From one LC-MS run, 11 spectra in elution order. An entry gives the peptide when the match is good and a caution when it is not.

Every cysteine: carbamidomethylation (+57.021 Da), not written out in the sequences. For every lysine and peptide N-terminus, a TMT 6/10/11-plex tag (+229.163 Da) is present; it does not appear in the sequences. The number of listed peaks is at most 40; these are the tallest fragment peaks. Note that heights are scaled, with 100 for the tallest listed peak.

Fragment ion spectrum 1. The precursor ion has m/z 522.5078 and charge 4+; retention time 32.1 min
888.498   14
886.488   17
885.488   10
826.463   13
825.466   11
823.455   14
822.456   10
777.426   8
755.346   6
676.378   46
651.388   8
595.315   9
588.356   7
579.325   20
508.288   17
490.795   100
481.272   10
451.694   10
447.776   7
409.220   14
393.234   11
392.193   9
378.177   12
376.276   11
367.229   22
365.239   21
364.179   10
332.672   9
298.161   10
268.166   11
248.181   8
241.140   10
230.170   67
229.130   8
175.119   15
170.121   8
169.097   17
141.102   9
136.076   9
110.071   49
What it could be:
- HNNCM[Oxidation]ASHLTPAVYAR | 99%
Protein's organism: Mus musculus
Matched peaks: 110.071 (Imm-H), 136.076 (Imm-Y), 141.102 (int. PA-CO), 169.097 (int. PA), 175.119 (y1), 229.130 (y2-NH3), 230.170 (intact tag), 241.140 (b2++), 268.166 (int. PAV), 298.161 (b3++), 367.229 (b1), 378.177 (b4++), 392.193 (y3-NH3), 409.220 (y3), 451.694 (b5++), 481.272 (b2), 508.288 (y4), 579.325 (y5), 595.315 (b3), 676.378 (y6), 755.346 (b4), 777.426 (y7)

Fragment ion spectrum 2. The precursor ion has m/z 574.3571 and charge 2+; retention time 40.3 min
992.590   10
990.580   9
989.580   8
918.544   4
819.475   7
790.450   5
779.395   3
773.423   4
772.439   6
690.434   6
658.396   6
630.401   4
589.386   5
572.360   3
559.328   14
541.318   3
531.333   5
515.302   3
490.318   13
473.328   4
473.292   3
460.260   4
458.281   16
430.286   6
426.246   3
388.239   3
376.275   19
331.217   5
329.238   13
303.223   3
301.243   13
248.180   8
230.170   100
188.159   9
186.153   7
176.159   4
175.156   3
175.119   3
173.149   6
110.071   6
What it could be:
- TAAVAEK | 35%
- TGIAAEK | 25%
- another sequence or form | 40%
More than one sequence is compatible with the scan.
Matched peaks for the first candidate: 230.170 (intact tag), 303.223 (a1), 331.217 (b1), 376.275 (y1), 473.292 (b3), 559.328 (y3-NH3), 572.360 (b4), 658.396 (y4-NH3), 772.439 (b6)

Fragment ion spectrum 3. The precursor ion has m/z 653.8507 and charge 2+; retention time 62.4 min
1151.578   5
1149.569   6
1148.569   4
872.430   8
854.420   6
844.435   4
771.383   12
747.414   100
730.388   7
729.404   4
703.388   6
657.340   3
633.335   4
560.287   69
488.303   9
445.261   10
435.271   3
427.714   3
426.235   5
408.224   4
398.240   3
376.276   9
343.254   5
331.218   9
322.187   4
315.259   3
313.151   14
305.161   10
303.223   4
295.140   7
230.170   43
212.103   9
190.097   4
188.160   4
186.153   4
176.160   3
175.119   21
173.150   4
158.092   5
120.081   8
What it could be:
- TNDPNTLFR | 99%
Protein's organism: Mus musculus
Matched peaks: 120.081 (Imm-F), 158.092 (y1-NH3), 175.119 (y1), 212.103 (int. PN), 230.170 (intact tag), 295.140 (int. PNT-H2O), 303.223 (a1), 305.161 (y2-NH3), 313.151 (int. PNT), 322.187 (y2), 331.218 (b1), 426.235 (int. PNTL), 435.271 (y3), 445.261 (b2), 560.287 (b3), 633.335 (y5-NH3), 657.340 (b4), 729.404 (y6-H2O), 730.388 (y6-NH3), 747.414 (y6), 771.383 (b5), 844.435 (y7-H2O), 854.420 (b6-H2O), 872.430 (b6)

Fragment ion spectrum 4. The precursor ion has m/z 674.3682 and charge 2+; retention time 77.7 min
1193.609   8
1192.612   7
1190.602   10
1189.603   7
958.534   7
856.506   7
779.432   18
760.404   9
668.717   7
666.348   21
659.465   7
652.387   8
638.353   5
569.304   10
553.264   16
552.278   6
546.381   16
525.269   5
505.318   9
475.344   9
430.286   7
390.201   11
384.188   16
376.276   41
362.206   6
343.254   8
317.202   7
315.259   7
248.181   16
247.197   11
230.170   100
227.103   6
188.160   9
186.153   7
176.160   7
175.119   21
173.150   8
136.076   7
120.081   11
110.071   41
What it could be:
- CYLLPAPER | 99%
Protein's organism: Mus musculus
Matched peaks: 136.076 (Imm-Y), 175.119 (y1), 230.170 (intact tag), 362.206 (a1), 384.188 (y3-NH3), 390.201 (b1), 525.269 (a2), 552.278 (y5-NH3), 553.264 (b2), 569.304 (y5), 638.353 (a3), 666.348 (b3), 779.432 (b4), 958.534 (y8)

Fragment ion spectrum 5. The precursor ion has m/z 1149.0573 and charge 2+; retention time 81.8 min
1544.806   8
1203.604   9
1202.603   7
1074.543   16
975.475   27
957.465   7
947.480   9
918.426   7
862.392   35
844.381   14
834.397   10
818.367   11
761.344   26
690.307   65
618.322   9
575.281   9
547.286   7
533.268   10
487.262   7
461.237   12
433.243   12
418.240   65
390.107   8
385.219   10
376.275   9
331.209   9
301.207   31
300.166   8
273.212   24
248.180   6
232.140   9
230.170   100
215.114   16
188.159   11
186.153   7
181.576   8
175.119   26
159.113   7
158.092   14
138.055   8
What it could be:
- ACNDATLVQITSNM[Oxidation]DSVGR | 99%
Protein's organism: Mus musculus
Matched peaks: 158.092 (y1-NH3), 175.119 (y1), 215.114 (y2-NH3), 230.170 (intact tag), 232.140 (y2), 273.212 (a1), 301.207 (b1), 331.209 (y3), 390.107 (int. CND), 418.240 (y4), 433.243 (a2), 461.237 (b2), 533.268 (y5), 547.286 (a3), 575.281 (b3), 690.307 (b4), 761.344 (b5), 834.397 (a6), 844.381 (b6-H2O), 862.392 (b6), 918.426 (y9-CH4SO), 947.480 (a7), 957.465 (b7-H2O), 975.475 (b7), 1074.543 (b8), 1202.603 (b9), 1203.604 (b9 iso1)

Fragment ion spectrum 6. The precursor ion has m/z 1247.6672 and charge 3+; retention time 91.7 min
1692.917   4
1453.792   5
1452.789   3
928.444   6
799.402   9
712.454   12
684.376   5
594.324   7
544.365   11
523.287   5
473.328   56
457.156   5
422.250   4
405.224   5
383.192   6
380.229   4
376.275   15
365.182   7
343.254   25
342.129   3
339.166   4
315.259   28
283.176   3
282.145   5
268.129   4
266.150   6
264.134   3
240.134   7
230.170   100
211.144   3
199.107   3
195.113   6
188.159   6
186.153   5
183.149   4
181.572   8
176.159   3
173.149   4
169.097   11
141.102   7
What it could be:
- LPEDDEPPARPPAPAGASPLAEPAAPPSTPAAPK | 60%
- another sequence or form | 40%
Matched peaks: 141.102 (int. PA-CO), 169.097 (int. PA), 183.149 (int. PL-CO), 195.113 (int. PP), 199.107 (int. TP), 211.144 (int. PL), 230.170 (intact tag), 240.134 (int. APA), 264.134 (int. PPS-H2O), 266.150 (int. PPA), 282.145 (int. PPS), 315.259 (a1), 342.129 (int. PED), 343.254 (b1), 376.275 (y1), 383.192 (int. PPST), 422.250 (int. PPAR), 457.156 (int. PEDD), 473.328 (y2), 544.365 (y3), 684.376 (b4), 712.454 (y5), 799.402 (b5), 928.444 (b6)

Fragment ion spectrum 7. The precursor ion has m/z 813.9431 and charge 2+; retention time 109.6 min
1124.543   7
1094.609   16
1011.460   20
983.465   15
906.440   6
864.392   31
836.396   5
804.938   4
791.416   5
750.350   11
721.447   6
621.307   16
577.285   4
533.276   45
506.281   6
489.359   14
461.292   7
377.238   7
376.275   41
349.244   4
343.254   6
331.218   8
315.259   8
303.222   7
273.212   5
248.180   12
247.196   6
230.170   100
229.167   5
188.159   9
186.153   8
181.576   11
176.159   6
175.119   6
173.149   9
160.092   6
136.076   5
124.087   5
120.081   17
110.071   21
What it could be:
- TSDPFETMLK | 99%
Protein's organism: Mus musculus
Matched peaks: 120.081 (Imm-F), 230.170 (intact tag), 303.222 (a1), 331.218 (b1), 376.275 (y1), 489.359 (y2), 533.276 (b3), 721.447 (y4), 804.938 (precursor-H2O++), 906.440 (b6), 1094.609 (y7)

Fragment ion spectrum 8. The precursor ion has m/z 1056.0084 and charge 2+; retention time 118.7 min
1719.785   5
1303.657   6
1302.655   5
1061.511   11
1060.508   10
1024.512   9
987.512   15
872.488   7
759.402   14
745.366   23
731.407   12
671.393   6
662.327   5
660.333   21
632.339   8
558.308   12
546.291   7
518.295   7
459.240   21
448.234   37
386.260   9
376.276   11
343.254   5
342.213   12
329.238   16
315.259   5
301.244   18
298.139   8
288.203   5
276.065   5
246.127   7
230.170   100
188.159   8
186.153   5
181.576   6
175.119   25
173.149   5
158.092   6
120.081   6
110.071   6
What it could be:
- VGCNVLDTVDM[Oxidation]VDCLR | 99%
Matched peaks: 158.092 (y1-NH3), 175.119 (y1), 230.170 (intact tag), 288.203 (y2), 301.244 (a1), 329.238 (b1), 386.260 (b2), 448.234 (y3), 518.295 (a3), 546.291 (b3), 632.339 (a4), 660.333 (b4), 662.327 (y5), 731.407 (a5), 745.366 (y6-CH4SO), 759.402 (b5), 872.488 (b6), 987.512 (b7), 1060.508 (y9-CH4SO), 1061.511 (y9-CH4SO iso1), 1302.655 (b10), 1303.657 (b10 iso1)

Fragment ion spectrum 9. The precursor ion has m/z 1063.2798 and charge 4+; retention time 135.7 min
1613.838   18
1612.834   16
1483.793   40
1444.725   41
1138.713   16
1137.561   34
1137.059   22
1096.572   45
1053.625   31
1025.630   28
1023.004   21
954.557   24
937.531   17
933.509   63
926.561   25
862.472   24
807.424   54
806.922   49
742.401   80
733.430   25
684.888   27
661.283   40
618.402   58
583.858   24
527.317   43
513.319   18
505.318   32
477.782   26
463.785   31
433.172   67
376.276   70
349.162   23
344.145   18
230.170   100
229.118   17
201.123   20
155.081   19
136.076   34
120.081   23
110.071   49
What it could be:
- PTRSPSVVISDDEPGYDLDLFCIPNHYAEDLEK | 99%
Protein's organism: Mus musculus
Matched peaks: 110.071 (Imm-H), 120.081 (Imm-F), 136.076 (Imm-Y), 155.081 (int. PG), 201.123 (int. IS), 229.118 (int. DL), 230.170 (intact tag), 344.145 (int. DLD), 349.162 (int. PNH), 376.276 (y1), 433.172 (int. PGYD), 477.782 (b7++), 505.318 (y2), 527.317 (b8++), 583.858 (b9++), 618.402 (y3), 661.283 (int. PGYDLD), 684.888 (b11++), 733.430 (y4), 742.401 (b12++), 806.922 (b13++), 807.424 (b13++ iso1), 862.472 (y5), 926.561 (a7), 933.509 (y6), 937.531 (b7-NH3), 954.557 (b7), 1023.004 (b17++), 1025.630 (a8), 1053.625 (b8), 1096.572 (y7), 1137.059 (b19++), 1137.561 (b19++ iso1), 1444.725 (y10), 1483.793 (b12), 1612.834 (b13), 1613.838 (b13 iso1)

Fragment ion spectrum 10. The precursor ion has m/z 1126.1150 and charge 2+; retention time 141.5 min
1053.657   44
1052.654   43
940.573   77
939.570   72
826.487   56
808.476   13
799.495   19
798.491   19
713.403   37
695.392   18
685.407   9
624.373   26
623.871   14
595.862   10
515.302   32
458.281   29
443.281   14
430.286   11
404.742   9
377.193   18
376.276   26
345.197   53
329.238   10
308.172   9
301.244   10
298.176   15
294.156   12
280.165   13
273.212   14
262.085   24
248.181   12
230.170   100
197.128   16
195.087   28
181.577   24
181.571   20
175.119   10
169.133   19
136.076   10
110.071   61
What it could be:
- DLGPTLLIHGVTPVTCTDL | 90%
Protein's organism: Mus musculus
Matched peaks: 110.071 (Imm-H), 169.133 (int. PV-CO), 195.087 (int. HG), 197.128 (int. PV), 230.170 (intact tag), 262.085 (int. TC), 280.165 (int. VTP-H2O), 294.156 (int. HGV), 298.176 (int. VTP), 308.172 (int. IHG), 345.197 (b1), 430.286 (a2), 458.281 (b2), 515.302 (b3), 623.871 (b10++), 685.407 (a5), 695.392 (b5-H2O), 713.403 (b5), 798.491 (a6), 799.495 (a6 iso1), 808.476 (b6-H2O), 826.487 (b6), 939.570 (b7), 940.573 (b7 iso1), 1052.654 (b8), 1053.657 (b8 iso1)

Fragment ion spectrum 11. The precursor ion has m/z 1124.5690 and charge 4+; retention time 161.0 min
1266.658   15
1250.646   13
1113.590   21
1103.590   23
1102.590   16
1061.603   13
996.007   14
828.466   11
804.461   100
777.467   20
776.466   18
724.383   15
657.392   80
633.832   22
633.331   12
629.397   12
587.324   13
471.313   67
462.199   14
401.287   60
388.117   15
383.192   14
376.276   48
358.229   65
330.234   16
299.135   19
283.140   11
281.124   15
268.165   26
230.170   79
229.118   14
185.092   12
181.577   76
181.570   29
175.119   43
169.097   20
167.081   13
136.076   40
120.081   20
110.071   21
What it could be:
- QLWFPSNYVEEM[Oxidation]INPAVLEPEREHLDENSPLGDLLR | 60%
- another sequence or form | 40%
Matched peaks: 110.071 (Imm-H), 120.081 (Imm-F), 136.076 (Imm-Y), 167.081 (int. PS-H2O), 169.097 (int. PA), 175.119 (y1), 185.092 (int. PS), 229.118 (int. VE), 230.170 (intact tag), 268.165 (int. PAV), 281.124 (int. PSN-H2O), 283.140 (int. NPA), 299.135 (int. PSN), 330.234 (a1), 358.229 (b1), 383.192 (int. PLGD), 401.287 (y3), 462.199 (int. PSNY), 471.313 (b2), 629.397 (a3), 657.392 (b3), 776.466 (a4), 804.461 (b4), 1102.590 (b7), 1113.590 (y10)

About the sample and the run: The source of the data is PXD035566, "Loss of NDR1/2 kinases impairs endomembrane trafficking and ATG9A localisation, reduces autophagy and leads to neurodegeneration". The analysed material came from Mus musculus. Sample details: strain: C57BL/6J background; material: hippocampus; time: postnatal day 20; extract: total proteome (phospho-enrichment flow-through), high-pH reversed-phase fraction; tmt mix: 5 control and 5 Ndr1/2 double knockout hippocampi; fraction: high-pH fraction 4. The proteins had been digested by trypsin. The peptide ions were fragmented by HCD; the mass spectrometer was Orbitrap Eclipse.